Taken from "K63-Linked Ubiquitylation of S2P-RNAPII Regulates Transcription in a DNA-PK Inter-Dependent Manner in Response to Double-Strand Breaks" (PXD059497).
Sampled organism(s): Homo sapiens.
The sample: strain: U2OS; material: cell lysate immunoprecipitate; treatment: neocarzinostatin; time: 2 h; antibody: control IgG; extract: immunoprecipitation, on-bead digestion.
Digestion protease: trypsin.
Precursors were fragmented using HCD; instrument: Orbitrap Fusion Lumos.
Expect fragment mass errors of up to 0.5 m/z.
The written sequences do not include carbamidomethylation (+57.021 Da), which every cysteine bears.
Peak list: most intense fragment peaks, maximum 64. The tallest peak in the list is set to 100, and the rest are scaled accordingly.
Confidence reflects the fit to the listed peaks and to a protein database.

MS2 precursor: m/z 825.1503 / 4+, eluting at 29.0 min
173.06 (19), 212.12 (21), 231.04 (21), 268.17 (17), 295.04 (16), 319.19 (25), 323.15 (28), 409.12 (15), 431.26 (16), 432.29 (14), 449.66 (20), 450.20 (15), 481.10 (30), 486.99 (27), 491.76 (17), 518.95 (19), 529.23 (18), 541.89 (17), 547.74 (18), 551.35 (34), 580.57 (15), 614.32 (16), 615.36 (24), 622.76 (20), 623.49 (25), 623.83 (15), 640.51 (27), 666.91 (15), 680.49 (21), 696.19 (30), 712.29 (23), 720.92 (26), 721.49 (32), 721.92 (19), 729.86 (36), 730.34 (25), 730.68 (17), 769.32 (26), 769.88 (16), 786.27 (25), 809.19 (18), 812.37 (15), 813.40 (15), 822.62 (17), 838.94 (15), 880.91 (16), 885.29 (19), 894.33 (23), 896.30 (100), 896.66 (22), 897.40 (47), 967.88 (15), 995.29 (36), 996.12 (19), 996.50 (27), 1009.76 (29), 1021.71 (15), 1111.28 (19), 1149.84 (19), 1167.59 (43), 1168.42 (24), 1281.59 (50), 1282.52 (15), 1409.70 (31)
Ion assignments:
319.19	y3
450.20	y4
551.35	y5
680.49	y6
896.30	y8
1167.59	y11
1281.59	y12
1409.70	y13
640.51	b5
486.99	b8 2+
729.86	b13 2+
268.17	b2-NH3
1168.42	y11 isotope
1282.52	y12 isotope
Putative IDs:
1. QRNLKFQGASNLTLSETQNGDVSEETMGSR	0.99
Modifications: none; Elemental formula: C134H221N43O52S; Monoisotopic mass: 3296.5691 Da; Bond coverage: 11 of 29; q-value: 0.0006; Protein's organism: Homo sapiens; Observed mass: 3296.572 Da; Order not shown by the fragments: Q1-K5, F6-G8, A9-T13, L14-T17, G20-V22, S23-E24, G28-R30